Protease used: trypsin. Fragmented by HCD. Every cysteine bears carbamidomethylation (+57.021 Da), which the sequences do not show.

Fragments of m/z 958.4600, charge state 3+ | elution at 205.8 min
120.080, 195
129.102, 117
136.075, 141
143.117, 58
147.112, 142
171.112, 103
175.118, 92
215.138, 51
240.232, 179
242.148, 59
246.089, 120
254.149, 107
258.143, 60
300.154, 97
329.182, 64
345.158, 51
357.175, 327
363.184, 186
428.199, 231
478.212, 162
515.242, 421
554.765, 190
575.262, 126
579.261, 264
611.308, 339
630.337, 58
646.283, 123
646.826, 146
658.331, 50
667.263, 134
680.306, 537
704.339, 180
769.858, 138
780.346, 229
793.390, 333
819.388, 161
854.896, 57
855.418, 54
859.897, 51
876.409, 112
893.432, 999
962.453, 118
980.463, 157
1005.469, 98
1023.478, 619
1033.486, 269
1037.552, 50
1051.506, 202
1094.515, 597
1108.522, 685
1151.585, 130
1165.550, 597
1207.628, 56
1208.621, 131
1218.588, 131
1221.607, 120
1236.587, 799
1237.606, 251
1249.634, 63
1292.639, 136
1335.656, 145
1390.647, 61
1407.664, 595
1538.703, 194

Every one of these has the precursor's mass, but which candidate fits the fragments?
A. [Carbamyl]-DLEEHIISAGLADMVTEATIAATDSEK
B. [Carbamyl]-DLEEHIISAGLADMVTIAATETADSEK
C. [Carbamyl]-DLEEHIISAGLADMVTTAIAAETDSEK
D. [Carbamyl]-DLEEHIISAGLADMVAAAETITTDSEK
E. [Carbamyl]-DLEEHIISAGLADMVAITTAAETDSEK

(D)
Matched b and y fragment ions: 22 for A, 21 for B, 22 for C, 27 for D and 23 for E.

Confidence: 99%
Assigned peaks:
ion	m/z
y1	147.112
y3	363.184
y4	478.212
y5	579.261
y6	680.306
y7	793.390
y9	1023.478
y10	1094.515
y11	1165.550
y12	1236.587
y13	1335.656
b5	667.263
b6	780.346
b7	893.432
b8	980.463
b9	1051.506
b10	1108.522
b10++	554.765
b11	1221.607
b11++	611.308
b12	1292.639
b12++	646.826
b13	1407.664
b13++	704.339
b14	1538.703
b14++	769.858
b15++	819.388
y1-H2O	129.102
y2-H2O	258.143
y9-H2O	1005.469
y12-H2O	1218.588
b8-H2O	962.453
b9-H2O	1033.486
int GL-CO	143.117
int GL	171.112
int TI	215.138
int AGL	242.148
int LAD	300.154
int ISAG	329.182
int GLAD	357.175